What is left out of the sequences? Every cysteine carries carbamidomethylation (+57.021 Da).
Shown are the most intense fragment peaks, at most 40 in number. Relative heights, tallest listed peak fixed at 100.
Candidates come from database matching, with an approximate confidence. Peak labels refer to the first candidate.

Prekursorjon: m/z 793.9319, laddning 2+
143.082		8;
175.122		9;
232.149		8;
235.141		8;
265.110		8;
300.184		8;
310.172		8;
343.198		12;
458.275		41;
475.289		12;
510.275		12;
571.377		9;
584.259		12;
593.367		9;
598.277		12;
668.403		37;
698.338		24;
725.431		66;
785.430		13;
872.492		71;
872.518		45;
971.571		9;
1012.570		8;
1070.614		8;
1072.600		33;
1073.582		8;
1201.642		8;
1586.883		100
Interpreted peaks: 175.122 y1+, 458.275 y4+, 598.277 b6-H2O+, 668.403 y6+, 698.338 b7-NH3+, 725.431 y7+, 785.430 precursor-NH3++, 872.492 y8+, 971.571 y9+, 1072.600 y10+, 1201.642 y11+
Likeliest peptide: LASNETVFGPLPSVR (prob. 99%)
PTMs: none
Formula: C71H115N19O22
Share of listed intensity explained: 53%
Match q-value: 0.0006
Neutral mass: 1585.849 Da
Order not fixed by the main ion series: L1-N4, P10-L11, P12-V14

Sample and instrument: Sample conditions: organism: Mycobacterium bovis BCG; medium: Sauton medium; extract: SDS-PAGE gel band, in-gel trypsin digest. For digestion, trypsin was used. MS instrument: TripleTOF 5600.